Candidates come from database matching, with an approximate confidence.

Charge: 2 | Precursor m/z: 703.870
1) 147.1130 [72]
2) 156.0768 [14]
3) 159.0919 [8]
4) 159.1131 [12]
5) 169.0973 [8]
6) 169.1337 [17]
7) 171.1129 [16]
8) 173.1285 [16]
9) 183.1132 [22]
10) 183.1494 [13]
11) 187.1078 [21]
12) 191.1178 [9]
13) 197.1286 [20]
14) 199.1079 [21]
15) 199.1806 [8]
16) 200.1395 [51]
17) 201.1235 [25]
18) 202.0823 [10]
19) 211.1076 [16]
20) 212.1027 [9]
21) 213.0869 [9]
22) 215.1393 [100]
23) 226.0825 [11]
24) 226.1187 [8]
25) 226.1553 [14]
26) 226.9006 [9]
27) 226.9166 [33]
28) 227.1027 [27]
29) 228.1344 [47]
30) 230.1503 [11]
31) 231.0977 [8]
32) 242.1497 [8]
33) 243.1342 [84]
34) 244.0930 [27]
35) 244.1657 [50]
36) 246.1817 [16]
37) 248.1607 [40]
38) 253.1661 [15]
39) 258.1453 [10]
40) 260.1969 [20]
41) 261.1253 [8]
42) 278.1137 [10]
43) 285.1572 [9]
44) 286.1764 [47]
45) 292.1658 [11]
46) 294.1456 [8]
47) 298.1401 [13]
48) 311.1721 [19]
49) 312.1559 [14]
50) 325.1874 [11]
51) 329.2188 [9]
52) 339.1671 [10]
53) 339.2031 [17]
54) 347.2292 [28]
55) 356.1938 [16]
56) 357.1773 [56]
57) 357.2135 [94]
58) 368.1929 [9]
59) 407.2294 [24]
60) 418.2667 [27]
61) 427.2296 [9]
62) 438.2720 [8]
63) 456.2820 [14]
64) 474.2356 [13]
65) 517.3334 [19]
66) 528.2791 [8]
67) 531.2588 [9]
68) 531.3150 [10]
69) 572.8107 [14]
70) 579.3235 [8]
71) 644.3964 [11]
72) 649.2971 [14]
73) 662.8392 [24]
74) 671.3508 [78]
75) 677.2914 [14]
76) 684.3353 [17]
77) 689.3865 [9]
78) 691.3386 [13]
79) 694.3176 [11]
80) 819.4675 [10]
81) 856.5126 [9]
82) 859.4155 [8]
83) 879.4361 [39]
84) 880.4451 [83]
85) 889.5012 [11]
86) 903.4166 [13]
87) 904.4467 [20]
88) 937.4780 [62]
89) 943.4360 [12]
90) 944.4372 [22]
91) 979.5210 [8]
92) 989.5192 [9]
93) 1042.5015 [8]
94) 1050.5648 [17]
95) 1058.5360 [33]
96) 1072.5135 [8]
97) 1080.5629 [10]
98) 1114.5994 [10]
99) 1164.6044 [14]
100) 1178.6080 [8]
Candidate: IENLGPVNYYPK (99%)
PTMs: none
Molecular formula: C66H99N15O19
Share of listed intensity explained: 27%
Bond coverage: 7 of 11
Termini: one end was not made by the enzyme
Order not fixed by the main ion series: I1-E2, G5-V7, N8-Y9
Assigned peaks:
- y1, 147.1130
- a2, 215.1393
- y2-H2O, 226.1553
- b2, 243.1342
- y2, 244.1657
- int(NLG), 285.1572
- int(PVN), 311.1721
- b3-H2O, 339.1671
- b3, 357.1773
- int(GPVN), 368.1929
- y3, 407.2294
- int(PVNY), 474.2356
- y5, 684.3353
- y8, 937.4780
- y9, 1050.5648
- y10, 1164.6044

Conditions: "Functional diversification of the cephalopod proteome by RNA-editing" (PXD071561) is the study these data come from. Organism of origin: Doryteuthis pealeii. The study examines how extensive ADAR-mediated RNA editing in the squid Doryteuthis pealeii diversifies its proteome. Recoded peptides were measured by quantitative proteomics, together with acetylation, ADP-ribosylation and ubiquitin enrichments and matching abundance runs, to assess effects on protein stability, localization, modifications and activity. Proteolysis: trypsin. The instrument in this experiment was Orbitrap Exploris 480; ions were fragmented by HCD.